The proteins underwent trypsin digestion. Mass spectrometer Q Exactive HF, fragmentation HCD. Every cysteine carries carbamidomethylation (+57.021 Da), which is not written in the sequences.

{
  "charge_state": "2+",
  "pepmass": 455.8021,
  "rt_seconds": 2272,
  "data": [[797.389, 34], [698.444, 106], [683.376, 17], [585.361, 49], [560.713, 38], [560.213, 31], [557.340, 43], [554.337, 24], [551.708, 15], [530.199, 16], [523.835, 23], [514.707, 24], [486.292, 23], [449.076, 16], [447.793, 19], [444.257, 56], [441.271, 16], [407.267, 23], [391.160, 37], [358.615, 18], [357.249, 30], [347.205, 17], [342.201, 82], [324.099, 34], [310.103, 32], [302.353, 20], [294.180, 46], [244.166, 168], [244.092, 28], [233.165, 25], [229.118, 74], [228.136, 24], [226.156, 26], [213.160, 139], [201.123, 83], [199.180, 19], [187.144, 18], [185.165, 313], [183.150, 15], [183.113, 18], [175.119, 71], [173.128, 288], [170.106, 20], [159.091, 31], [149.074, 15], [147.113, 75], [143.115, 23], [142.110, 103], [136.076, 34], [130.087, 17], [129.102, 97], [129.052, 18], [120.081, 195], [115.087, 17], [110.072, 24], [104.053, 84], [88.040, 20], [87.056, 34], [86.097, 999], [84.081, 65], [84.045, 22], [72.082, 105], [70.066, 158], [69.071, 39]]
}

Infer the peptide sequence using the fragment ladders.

The precursor sits at m/z 455.8021 with charge 2+, so the neutral mass is 909.590 Da.

y series, reading in from the C-terminus, initial value water plus a proton (19.018):
y1 147.113: +128.095 = K
y2 244.166: +97.053 = P
y3 357.249: +113.083 = L/I
y4 486.292: +129.043 = E
y5 585.361: +99.069 = V
y6 698.444: +113.083 = L/I
Subtract the last y ion from the whole peptide (MH+): 212.15 = possibly L/I + V (order not shown)

Combined: [212.15 Da]LVELPK. These steps give only the mass of each gap. Leu and Ile weigh the same, so both are written L.

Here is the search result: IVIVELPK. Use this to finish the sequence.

IV weighs 212.152, for the gap of 212.15.
The peptide's calculated mass is 909.590 Da.

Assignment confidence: very strong
Peak assignments: 86.097 = Imm-L/I | 185.165 = a2 | 244.166 = y2 | 70.066 = Imm-P | 213.160 = b2 | 698.444 = y6 | 72.082 = Imm-V | 129.102 = y1-H2O | 201.123 = internal-VE-CO | 342.201 = internal-IVE | 147.113 = y1 | 229.118 = internal-VE | 84.081 = Imm-K-NH3 | 585.361 = y5 | 357.249 = y3 | 226.156 = y2-H2O | 486.292 = y4 | 84.045 = Imm-E-H2O | 130.087 = y1-NH3 | 441.271 = internal-VIVE